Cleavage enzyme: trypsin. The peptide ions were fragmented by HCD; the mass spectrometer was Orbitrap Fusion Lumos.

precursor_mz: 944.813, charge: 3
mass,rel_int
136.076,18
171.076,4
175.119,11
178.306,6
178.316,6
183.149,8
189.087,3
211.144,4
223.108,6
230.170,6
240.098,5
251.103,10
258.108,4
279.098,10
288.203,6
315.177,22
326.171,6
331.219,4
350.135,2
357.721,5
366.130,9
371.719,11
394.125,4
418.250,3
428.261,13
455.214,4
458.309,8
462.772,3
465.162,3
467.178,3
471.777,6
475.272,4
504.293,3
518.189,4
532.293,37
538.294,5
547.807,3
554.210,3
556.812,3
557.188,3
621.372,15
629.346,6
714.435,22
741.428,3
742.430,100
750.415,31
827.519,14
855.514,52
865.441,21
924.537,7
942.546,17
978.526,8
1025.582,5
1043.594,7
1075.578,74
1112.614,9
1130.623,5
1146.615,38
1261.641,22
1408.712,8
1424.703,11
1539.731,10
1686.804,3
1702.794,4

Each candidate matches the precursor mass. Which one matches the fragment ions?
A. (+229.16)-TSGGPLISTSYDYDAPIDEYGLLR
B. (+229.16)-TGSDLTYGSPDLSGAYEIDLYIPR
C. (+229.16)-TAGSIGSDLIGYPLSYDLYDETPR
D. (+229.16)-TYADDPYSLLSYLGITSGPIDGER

It's A: (+229.16)-TSGGPLISTSYDYDAPIDEYGLLR.

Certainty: firm, 99%
Matched peaks:
742.430	b6
1075.578	y9
855.514	b7
1146.615	y10
532.293	b4
750.415	y6
714.435	a6
1261.641	y11
865.441	y7
136.076	immonium Y
942.546	b8
621.372	y5
827.519	a7
1424.703	y12
175.119	y1
1539.731	y13
279.098	int. YD
251.103	int. SY
366.130	int. SYD
1112.614	b10-H2O
183.149	int. PL-CO
1408.712	b12
458.309	y4
978.526	y8
924.537	b8-H2O
1043.594	b9
288.203	y2
326.171	int. PID
223.108	int. SY-CO
629.346	b5
230.170	intact tag
1130.623	b10
538.294	y9++
1025.582	b9-H2O
171.076	int. ST-H2O
1702.794	y14
455.214	int. PIDE
394.125	int. DYD
331.219	b1
475.272	b3
211.144	int. PL
418.250	b2
1686.804	b14
189.087	int. ST
465.162	int. DYDA
557.188	int. YDYD
467.178	int. TSYD
350.135	int. YDA